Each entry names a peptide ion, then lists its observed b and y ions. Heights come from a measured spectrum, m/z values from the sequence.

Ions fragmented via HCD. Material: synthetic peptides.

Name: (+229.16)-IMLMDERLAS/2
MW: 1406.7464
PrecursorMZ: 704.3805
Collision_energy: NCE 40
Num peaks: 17
106.050 20 y1
177.087 50 y2
290.171 10 y3
343.254 490 b1
446.272 210 y4
474.295 450 b2
559.799 190 b7²⁺
575.315 999 y5
587.379 430 b3
616.341 30 b8²⁺
651.859 30 b9²⁺
718.419 200 b4
821.382 50 y7
833.446 549 b5
934.466 90 y8
962.489 100 b6
1065.507 150 y9

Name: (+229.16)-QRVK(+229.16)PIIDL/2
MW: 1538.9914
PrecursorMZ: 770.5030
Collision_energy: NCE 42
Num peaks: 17
132.102 20 y1
247.129 120 y2
358.229 290 b1
360.213 40 y3
485.832 539 b4²⁺
514.330 529 b2
534.358 320 b5²⁺
570.350 80 y5
590.900 859 b6²⁺
613.398 380 b3
647.442 320 b7²⁺
704.956 999 b8²⁺
927.608 80 y6
970.656 60 b4
1026.676 60 y7
1180.793 100 b6
1182.777 50 y8

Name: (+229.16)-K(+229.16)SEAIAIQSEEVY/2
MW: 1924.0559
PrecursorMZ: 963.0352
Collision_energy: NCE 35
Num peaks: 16
182.081 70 y1
281.150 40 y2
529.834 999 b6²⁺
586.376 400 b7²⁺
587.428 60 b1
650.405 330 b8²⁺
674.460 20 b2
693.922 100 b9²⁺
758.443 100 b10²⁺
803.503 90 b3
822.964 100 b11²⁺
874.540 140 b4
987.624 140 b5
1058.661 200 b6
1171.745 80 b7
1299.804 20 b8

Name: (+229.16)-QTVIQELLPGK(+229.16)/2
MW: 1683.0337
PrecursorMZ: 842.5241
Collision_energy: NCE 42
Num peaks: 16
358.229 430 b1
376.276 240 y1
433.297 80 y2
459.276 450 b2
530.350 999 y3
558.345 360 b3
643.434 130 y4
671.429 170 b4
756.518 30 y5
799.488 130 b5
885.561 20 y6
928.530 200 b6
1013.619 30 y7
1041.614 80 b7
1126.703 20 y8
1154.698 20 b8

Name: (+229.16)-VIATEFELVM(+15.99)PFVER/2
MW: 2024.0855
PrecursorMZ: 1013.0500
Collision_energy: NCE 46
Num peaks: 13
175.119 490 y1
304.162 50 y2
329.239 999 b1
403.230 40 y3
442.323 450 b2
513.360 290 b3
614.407 160 b4
647.351 210 y5
743.450 330 b5
890.518 120 b6
1019.561 200 b7
1132.645 40 b8
1231.714 10 b9

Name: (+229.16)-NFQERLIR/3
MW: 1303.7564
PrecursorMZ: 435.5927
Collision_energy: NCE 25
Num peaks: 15
175.119 795 y1
201.147 32 y3²⁺
279.198 580 y4²⁺
288.203 258 y2
343.719 54 y5²⁺
344.213 494 b1
401.287 440 y3
407.748 32 y6²⁺
452.746 344 b5²⁺
481.283 118 y7²⁺
491.282 483 b2
509.288 376 b6²⁺
565.830 999 b7²⁺
619.340 247 b3
748.383 258 b4